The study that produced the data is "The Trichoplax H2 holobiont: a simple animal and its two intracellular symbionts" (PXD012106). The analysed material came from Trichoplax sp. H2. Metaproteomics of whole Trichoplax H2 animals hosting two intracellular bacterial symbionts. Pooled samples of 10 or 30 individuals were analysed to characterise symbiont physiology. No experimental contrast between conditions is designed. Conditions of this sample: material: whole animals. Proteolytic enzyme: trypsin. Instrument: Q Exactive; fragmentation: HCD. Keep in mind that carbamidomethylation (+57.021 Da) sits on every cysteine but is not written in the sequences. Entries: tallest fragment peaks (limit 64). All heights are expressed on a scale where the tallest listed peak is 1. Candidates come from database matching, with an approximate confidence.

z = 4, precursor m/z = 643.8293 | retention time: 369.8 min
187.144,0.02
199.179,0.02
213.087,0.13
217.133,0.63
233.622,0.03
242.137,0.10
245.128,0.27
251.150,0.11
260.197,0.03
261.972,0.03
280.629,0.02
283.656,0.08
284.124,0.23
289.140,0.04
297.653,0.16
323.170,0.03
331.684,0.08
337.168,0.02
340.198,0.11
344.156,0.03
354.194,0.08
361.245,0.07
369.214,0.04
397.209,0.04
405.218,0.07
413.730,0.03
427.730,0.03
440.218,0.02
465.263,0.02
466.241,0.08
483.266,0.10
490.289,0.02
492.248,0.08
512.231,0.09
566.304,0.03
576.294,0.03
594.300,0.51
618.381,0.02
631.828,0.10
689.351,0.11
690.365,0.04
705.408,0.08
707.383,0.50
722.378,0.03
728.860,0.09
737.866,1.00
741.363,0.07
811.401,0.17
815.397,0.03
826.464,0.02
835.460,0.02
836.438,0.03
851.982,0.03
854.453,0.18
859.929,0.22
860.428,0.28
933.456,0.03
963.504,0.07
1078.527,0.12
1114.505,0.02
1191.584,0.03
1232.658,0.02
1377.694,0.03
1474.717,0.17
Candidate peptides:
* IHSQQLFPFPDALDEESKETIK (firm)
Modifications: none
Formula: C116H178N28O38
Cleavages seen: 15 of 21
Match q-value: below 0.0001
Stretches of unproven order: I1-H2, S3-Q4, P10-D11, A12-L13, I21-K22
What each peak is:
m/z 737.866: y13²⁺
m/z 217.133: internal FP-CO
m/z 594.300: b5
m/z 707.383: b6
m/z 860.428: y15²⁺ isotope
m/z 245.128: internal FP
m/z 284.124: internal PDA
m/z 859.929: y15²⁺
m/z 854.453: b7
m/z 1474.717: y13
m/z 811.401: y14²⁺
m/z 297.653: b5²⁺
m/z 213.087: internal PD
m/z 1078.527: y9
m/z 251.150: b2
m/z 631.828: y11²⁺
m/z 728.860: y13-H2O²⁺
m/z 466.241: b4
m/z 492.248: y13³⁺
m/z 705.408: y6
m/z 354.194: b6²⁺
m/z 963.504: y8
m/z 361.245: y3
m/z 289.140: b5-NH3²⁺
m/z 690.365: b6-NH3
m/z 397.209: internal PDAL
m/z 427.730: b7²⁺
m/z 576.294: b5-H2O
m/z 260.197: y2
m/z 344.156: internal SQQ
m/z 233.622: b4²⁺
m/z 933.456: y16²⁺
m/z 566.304: a5
m/z 836.438: b7-H2O
m/z 618.381: y5
m/z 490.289: y4